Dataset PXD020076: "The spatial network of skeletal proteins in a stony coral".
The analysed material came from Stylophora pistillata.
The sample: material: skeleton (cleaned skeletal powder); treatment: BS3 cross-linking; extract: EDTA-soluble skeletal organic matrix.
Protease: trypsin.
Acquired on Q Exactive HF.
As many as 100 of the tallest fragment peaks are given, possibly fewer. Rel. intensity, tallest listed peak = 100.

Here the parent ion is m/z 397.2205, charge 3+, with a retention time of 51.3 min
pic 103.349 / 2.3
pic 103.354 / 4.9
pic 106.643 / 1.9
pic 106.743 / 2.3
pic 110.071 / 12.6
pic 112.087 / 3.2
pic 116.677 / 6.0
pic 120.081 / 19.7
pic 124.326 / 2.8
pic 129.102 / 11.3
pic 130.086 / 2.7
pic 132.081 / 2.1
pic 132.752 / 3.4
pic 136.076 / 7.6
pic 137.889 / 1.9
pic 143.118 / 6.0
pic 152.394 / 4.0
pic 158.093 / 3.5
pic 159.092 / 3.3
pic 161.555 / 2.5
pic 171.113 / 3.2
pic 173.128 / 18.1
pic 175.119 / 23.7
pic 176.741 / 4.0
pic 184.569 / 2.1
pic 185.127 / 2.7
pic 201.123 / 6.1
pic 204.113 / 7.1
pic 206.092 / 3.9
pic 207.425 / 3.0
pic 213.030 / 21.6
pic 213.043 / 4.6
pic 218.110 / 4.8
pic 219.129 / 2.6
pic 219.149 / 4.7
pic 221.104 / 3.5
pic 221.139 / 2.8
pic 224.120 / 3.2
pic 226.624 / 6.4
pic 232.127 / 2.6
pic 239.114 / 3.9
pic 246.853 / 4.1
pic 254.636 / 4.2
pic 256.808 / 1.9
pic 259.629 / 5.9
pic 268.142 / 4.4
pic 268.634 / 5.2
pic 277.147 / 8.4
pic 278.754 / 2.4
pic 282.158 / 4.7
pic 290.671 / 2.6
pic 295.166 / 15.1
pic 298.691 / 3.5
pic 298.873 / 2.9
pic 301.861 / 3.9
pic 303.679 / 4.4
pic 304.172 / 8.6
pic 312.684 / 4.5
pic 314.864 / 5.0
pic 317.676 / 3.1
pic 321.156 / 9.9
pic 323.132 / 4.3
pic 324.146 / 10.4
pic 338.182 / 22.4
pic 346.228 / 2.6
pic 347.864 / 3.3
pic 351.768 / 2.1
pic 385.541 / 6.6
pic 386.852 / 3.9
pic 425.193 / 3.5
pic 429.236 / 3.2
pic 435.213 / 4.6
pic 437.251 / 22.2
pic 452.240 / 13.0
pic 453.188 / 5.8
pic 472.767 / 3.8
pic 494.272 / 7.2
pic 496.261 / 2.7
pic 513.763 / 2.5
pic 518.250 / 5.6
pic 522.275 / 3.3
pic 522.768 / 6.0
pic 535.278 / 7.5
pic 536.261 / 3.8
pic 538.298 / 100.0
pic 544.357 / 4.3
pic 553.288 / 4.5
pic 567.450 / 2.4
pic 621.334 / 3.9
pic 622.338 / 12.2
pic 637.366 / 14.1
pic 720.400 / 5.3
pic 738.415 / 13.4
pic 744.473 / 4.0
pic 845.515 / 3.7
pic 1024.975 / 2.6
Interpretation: KWHTVTVYR [firm]
Modifications: none; Chemical formula: C56H84N16O13; Precursor mass error: -0.6 ppm; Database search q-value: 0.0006; Source protein: Contactin-associated protein-like 2 (Cntnap2, A0A2B4SVV2); Organism: Stylophora pistillata; Precursor neutral mass: 1188.640 Da
Marked peaks: 538.298 y4, 175.119 y1, 338.182 y2, 437.251 y3, 173.128 int. TV-CO, 637.366 y5, 738.415 y6, 452.240 b3, 110.071 immonium H, 324.146 int. WH, 321.156 y2-NH3, 277.147 b4 2+, 136.076 immonium Y, 535.278 b4-H2O, 226.624 b3 2+, 201.123 int. TV, 522.768 y8-NH3 2+, 720.400 y6-H2O, 268.634 b4-NH3 2+, 218.110 b3-NH3 2+, 435.213 b3-NH3, 553.288 b4, 268.142 b4-H2O 2+, 239.114 int. HT, 536.261 b4-NH3, 158.093 b2 2+, 221.104 int. HT-H2O, 425.193 int. WHT, 159.092 immonium W, 522.275 y8-H2O 2+, 112.087 immonium R-NH3, 429.236 y7-H2O 2+, 317.676 b5-H2O 2+, 219.129 y3 2+